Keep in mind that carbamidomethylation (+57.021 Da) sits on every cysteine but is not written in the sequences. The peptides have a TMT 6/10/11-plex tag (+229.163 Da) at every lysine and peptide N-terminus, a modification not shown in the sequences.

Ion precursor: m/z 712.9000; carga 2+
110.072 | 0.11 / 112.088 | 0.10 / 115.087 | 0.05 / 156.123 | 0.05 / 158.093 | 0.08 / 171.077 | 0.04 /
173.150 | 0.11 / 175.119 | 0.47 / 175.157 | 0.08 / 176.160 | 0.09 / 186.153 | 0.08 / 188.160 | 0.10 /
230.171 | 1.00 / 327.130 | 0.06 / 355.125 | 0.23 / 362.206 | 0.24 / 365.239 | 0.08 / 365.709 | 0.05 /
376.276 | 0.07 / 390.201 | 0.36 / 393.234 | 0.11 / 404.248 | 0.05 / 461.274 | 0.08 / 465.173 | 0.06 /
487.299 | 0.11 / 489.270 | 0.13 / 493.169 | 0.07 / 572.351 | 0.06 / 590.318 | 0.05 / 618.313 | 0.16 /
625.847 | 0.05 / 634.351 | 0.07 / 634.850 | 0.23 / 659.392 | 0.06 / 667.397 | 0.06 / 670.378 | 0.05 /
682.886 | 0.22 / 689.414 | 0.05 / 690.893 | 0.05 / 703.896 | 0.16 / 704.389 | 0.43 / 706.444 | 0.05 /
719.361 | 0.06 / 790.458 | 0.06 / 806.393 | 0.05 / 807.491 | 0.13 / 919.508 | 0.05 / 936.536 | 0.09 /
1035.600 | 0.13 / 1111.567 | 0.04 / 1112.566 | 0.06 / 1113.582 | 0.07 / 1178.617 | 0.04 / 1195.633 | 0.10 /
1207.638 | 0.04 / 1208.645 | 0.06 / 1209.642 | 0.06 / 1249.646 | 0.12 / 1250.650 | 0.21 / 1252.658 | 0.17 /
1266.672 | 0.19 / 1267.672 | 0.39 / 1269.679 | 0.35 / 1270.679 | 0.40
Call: CVETSSKR (confidence 99%)
Molecular formula: C53[13C]8H107N15[15N]2O19S
Calculated mass: 1423.7859 Da
Precursor mass error: -0.3 ppm
Bonds covered: 6 of 7
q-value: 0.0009
Source protein: Titin (Ttn, A2ASS6)
Position in protein: 33057-33064
Species: Mus musculus
Measured neutral mass: 1423.785 Da
Stretches of unproven order: S6-K7
Matched peaks: 112.088 imm R-NH3 | 158.093 y1-NH3 | 175.119 y1 | 230.171 whole tag | 362.206 a1 | 390.201 b1 | 404.248 y5++ | 461.274 a2 | 489.270 b2 | 590.318 a3 | 618.313 b3 | 625.847 b7++ | 689.414 y4-NH3 | 703.896 prec-H2O++ | 704.389 prec-NH3++ | 706.444 y4 | 719.361 b4 | 790.458 y5-NH3 | 806.393 b5 | 807.491 y5 | 919.508 y6-NH3 | 936.536 y6 | 1035.600 y7

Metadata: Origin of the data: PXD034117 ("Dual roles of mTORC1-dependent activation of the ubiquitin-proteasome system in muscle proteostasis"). Organism of origin: Mus musculus. Sample conditions: material: skeletal muscle. Digestion of the proteins employed trypsin. Note that the instrument was Q Exactive HF.